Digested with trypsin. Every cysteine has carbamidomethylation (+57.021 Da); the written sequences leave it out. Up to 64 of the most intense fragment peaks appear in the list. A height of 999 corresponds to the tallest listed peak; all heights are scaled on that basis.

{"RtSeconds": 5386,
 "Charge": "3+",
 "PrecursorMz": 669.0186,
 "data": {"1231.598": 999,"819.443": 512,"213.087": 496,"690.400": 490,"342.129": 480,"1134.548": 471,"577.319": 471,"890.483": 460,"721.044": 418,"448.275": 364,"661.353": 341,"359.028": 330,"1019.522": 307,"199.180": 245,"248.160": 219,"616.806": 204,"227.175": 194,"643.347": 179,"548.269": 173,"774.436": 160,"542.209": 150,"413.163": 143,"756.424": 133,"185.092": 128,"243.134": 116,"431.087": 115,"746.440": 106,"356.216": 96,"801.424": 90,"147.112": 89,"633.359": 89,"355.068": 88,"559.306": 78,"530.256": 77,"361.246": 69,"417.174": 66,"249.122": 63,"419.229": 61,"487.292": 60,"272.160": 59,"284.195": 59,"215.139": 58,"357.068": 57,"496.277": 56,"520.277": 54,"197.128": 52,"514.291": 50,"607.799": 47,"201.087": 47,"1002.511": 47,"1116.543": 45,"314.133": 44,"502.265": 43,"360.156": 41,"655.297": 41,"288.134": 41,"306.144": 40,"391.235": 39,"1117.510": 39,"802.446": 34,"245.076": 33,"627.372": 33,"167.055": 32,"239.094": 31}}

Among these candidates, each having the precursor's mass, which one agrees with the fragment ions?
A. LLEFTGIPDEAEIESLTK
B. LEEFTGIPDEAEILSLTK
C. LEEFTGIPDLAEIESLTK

Candidate A, LLEFTGIPDEAEIESLTK. How many b and y ions does each candidate match? 15 for A, 5 for B and 9 for C.

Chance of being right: 99%
Peak assignments:
147.112,y1
185.092,PD-CO internal
197.128,LT-H2O internal
199.180,a2
201.087,EA internal
213.087,PD internal
215.139,LT internal
227.175,b2
243.134,LE internal
245.076,DE internal
248.160,y2
249.122,FT internal
272.160,TGI internal
288.134,FTG-H2O internal
306.144,FTG internal
342.129,PDE internal
356.216,b3
361.246,y3
413.163,PDEA internal
419.229,FTGI internal
448.275,y4
542.209,PDEAE internal
559.306,y5-H2O
577.319,y5
633.359,a6
643.347,b6-H2O
661.353,b6
690.400,y6
746.440,a7
756.424,b7-H2O
774.436,b7
819.443,y7
890.483,y8
1019.522,y9
1116.543,y10-H2O
1134.548,y10
1231.598,y11